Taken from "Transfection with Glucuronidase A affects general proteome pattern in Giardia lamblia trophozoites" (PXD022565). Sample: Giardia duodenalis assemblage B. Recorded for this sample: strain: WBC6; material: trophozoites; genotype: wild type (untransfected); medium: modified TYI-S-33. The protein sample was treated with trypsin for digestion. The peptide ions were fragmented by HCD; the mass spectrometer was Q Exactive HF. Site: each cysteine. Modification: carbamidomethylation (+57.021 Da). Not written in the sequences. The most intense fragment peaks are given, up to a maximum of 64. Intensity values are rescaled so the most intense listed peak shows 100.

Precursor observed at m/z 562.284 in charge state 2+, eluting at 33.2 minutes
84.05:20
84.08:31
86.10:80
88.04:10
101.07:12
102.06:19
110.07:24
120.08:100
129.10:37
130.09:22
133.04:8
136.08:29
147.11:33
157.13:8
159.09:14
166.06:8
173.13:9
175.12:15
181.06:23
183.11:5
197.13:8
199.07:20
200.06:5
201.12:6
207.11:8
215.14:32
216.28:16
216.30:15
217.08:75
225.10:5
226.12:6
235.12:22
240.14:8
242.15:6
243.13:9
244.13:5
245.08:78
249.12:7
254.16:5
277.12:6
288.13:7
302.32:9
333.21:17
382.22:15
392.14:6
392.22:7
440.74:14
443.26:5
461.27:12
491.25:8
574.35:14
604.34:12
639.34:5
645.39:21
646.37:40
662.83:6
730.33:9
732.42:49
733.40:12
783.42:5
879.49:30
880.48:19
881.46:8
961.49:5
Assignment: DEFSALQSVK, 0.99
Mods: none
Calculated monoisotopic mass: 1122.5557 Da
Share of listed intensity explained: 58%
Backbone bonds with an ion: 7 of 9
Observed mass: 1122.553 Da
Residues the ladder does not order: D1-E2, S8-V9
Fragment assignments: 147.11: y(1) | 333.21: y(3) | 461.27: y(4) | 574.35: y(5) | 645.39: y(6) | 732.42: y(7) | 879.49: y(8) | 245.08: b(2) | 392.14: b(3) | 129.10: y(1)-H2O | 130.09: y(1)-NH3 | 443.26: y(4)-H2O | 88.04: a(1) | 217.08: a(2) | 242.15: internal LQ | 249.12: internal EF-CO | 277.12: internal EF | 84.05: immonium E-H2O | 84.08: immonium K-NH3 | 86.10: immonium L/I | 101.07: immonium Q | 102.06: immonium E | 120.08: immonium F